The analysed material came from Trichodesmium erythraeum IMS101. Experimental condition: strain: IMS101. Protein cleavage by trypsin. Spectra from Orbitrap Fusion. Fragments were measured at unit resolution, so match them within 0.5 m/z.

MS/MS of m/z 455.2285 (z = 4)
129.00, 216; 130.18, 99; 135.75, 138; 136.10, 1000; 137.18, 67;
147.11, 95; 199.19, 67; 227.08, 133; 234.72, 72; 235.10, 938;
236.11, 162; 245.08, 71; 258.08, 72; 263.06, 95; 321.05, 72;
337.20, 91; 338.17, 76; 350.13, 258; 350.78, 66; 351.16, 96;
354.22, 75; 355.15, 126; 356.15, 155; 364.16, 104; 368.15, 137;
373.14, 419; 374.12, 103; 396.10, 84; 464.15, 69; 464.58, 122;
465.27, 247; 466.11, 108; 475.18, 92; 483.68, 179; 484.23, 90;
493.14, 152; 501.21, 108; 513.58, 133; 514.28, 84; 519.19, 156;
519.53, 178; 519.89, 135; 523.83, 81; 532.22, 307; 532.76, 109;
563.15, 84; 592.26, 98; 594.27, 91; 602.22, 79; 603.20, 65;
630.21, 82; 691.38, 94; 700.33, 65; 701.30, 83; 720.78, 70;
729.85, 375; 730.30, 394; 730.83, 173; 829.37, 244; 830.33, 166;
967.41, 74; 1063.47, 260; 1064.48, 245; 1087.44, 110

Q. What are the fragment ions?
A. immonium Y at 136.10 | a2 at 235.10 | y3 at 373.14 | y13²⁺ at 730.30 | y9²⁺ at 532.22 | y9 at 1063.47 | y7 at 829.37 | y1-H2O at 129.00 | y8²⁺ at 483.68 | y14³⁺ at 519.53 | y7 13C at 830.33 | y3-NH3 at 356.15 | y3-H2O or y9³⁺ at 355.15 | y4 at 501.21 | y3 13C at 374.12 | b2 at 263.06 | y1 at 147.11 | y12²⁺ at 701.30 | y2-H2O at 258.08 | b2-H2O at 245.08 | y13-H2O²⁺ at 720.78 | y6²⁺ at 350.78 | y6 at 700.33

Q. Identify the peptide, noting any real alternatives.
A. {"VYPGSNHPHEAQKPEK": "99%"}

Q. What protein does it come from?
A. Large ribosomal subunit protein uL13 (rplM, Q110D4), residues 125 to 140.

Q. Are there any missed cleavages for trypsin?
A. It has none.

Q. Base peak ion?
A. The ion at m/z 136.10 is immonium Y, corresponding to the immonium ion of tyrosine.